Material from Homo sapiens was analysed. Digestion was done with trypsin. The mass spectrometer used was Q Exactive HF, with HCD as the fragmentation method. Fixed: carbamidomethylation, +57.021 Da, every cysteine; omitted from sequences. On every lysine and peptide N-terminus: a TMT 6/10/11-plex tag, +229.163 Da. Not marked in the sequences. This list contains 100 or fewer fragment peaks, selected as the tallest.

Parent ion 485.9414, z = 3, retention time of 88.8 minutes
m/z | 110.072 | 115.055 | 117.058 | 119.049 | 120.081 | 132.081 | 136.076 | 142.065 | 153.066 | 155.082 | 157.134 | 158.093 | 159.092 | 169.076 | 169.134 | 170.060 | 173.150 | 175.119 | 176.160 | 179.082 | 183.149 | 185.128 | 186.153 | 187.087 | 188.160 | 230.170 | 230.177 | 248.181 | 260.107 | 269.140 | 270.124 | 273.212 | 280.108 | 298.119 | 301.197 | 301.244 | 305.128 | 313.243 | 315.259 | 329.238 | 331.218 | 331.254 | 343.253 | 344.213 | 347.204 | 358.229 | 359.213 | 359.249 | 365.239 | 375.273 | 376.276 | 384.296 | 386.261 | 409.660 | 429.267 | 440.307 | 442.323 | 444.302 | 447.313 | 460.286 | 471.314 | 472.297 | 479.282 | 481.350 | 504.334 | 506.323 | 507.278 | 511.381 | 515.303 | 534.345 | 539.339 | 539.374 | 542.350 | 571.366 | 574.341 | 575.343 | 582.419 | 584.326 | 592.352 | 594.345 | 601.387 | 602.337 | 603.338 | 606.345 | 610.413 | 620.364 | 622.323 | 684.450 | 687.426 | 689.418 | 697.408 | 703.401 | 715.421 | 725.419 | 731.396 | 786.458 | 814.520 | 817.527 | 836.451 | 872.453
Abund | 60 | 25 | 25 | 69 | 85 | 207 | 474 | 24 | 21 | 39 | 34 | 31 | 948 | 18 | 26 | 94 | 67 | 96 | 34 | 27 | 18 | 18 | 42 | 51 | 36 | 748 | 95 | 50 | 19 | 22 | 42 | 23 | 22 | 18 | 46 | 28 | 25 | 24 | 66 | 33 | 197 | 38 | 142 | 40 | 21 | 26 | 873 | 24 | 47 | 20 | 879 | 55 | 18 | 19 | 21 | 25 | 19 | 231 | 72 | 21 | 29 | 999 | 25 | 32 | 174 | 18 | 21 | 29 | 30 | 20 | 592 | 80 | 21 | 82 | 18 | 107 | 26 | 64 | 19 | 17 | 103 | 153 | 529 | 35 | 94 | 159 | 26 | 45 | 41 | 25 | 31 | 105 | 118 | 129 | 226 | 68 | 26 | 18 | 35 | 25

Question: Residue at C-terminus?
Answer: It is lysine (K).

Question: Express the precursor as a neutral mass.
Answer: Computed: 1454.802 Da. Method: (m/z − 1.00728) × 3.

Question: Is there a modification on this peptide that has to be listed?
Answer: No modification to report.

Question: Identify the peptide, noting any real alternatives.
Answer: ELMQWYK 95%

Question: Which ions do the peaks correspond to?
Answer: 472.297 (b2), 159.092 (Imm-W), 376.276 (y1), 359.213 (b1), 230.170 (whole tag), 539.339 (y2), 603.338 (b3), 136.076 (Imm-Y), 444.302 (a2), 731.396 (b4), 331.218 (a1), 725.419 (y3), 575.343 (a3), 703.401 (a4), 836.451 (y4-NH3), 359.249 (y1-NH3), 260.107 (int MQ)

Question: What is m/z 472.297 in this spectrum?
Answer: Assignment for m/z 472.297: b2, i.e. the first 2 residues (EL), charge 1+.

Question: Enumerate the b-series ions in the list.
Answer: b1, b2, b3 and b4.

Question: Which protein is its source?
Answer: Serine/threonine-protein phosphatase 5 (PPP5C, P53041), residues 193 to 199.

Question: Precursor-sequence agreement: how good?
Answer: A theoretical m/z of 485.9405 puts the error at +1.8 ppm.